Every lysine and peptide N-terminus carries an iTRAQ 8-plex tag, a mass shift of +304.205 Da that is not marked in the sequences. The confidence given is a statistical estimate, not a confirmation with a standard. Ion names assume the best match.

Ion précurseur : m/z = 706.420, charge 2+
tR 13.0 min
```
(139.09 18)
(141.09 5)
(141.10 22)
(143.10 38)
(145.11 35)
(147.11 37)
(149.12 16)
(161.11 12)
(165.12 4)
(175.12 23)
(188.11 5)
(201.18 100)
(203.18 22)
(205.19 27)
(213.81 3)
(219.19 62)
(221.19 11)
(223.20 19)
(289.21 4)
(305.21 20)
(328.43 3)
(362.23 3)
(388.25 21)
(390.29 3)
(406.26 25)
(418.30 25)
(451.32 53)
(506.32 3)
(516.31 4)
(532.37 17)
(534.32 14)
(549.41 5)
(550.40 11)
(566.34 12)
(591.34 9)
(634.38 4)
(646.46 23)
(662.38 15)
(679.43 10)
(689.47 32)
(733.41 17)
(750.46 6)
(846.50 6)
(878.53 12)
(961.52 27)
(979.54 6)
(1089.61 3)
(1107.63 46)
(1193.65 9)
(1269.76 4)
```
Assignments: 451.32 = y1 +K | 566.34 = y2 +D | 679.43 = y3 +L | 750.46 = y4 +A | 878.53 = y6 +GA | 406.26 = b1 +T | 534.32 = b2 +Q | 591.34 = b3 +G | 662.38 = b4 +A | 733.41 = b5 +A | 846.50 = b6 +L | 961.52 = b7 +D | 516.31 = b2-H2O | 506.32 = a2 | 634.38 = a4 | 305.21 = intact tag
Possible identities: {"TQGAALDK": 0.99}
Share of listed intensity explained: 26%
Bonds covered: 7 of 7
Precursor neutral mass: 1410.825 Da

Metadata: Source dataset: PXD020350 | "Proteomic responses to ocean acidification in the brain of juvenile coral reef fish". Species: Acanthochromis polyacanthus. The sample: material: whole brain; time: juvenile, 5 weeks old; extract: protein, tryptic peptides, SCX fractionated; mixed channels: control and elevated CO2 (short-term, long-term, inter-generational) for sensitive and tolerant parental phenotypes. Proteolysis was carried out with trypsin. MS/MS acquired on Q Exactive HF.